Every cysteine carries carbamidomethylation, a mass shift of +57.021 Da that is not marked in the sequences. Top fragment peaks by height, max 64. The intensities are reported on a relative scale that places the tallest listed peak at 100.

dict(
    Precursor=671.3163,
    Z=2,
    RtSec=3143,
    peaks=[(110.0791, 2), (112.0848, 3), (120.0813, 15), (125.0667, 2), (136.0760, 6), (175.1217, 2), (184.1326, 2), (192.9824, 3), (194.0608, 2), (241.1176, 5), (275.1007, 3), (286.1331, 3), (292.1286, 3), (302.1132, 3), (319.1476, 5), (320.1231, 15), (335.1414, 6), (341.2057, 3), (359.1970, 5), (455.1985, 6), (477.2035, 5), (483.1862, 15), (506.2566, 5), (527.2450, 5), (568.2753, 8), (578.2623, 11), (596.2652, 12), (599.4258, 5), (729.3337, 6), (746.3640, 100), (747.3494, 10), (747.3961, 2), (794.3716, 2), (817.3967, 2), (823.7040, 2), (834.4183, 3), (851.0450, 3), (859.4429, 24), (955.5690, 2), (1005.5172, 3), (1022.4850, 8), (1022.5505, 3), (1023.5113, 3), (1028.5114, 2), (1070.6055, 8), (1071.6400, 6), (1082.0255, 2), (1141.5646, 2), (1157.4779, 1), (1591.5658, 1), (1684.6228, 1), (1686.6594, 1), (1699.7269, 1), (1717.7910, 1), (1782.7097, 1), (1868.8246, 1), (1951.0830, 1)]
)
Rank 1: DGFYLPATAACR (prob. 0.90)
Modifications: only the fixed ones
Formula: C59H88N16O18S
Calculated mass: 1340.6183 Da
Precursor error: -0.2 ppm
Share of listed intensity explained: 60%
Backbone bonds with an ion: 5 of 11
Precursor neutral mass: 1340.618 Da
Order not shown by the fragments: D1-F3, P6-A7, T8-C11
Peak identities: 175.1217 -> y1, 578.2623 -> y5, 746.3640 -> y7, 859.4429 -> y8, 320.1231 -> b3, 483.1862 -> b4, 596.2652 -> b5, 729.3337 -> y7-NH3, 302.1132 -> b3-H2O, 292.1286 -> a3, 568.2753 -> a5, 120.0813 -> Imm-F, 136.0760 -> Imm-Y

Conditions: The study asks how after-ripening, which reduces grain dormancy, changes phosphosignaling in barley embryos during water imbibition. Freshly harvested and after-ripened half-grains were imbibed for 0, 1, 3 and 10 h, and the phosphoproteomes of the dissected embryos were compared. Conditions of this sample: organism: Hordeum vulgare; strain: Golden Promise; material: embryo; extract: phosphopeptide enrichment (HAMMOC, titania). For digestion, trypsin was used. MS used: TripleTOF 5600.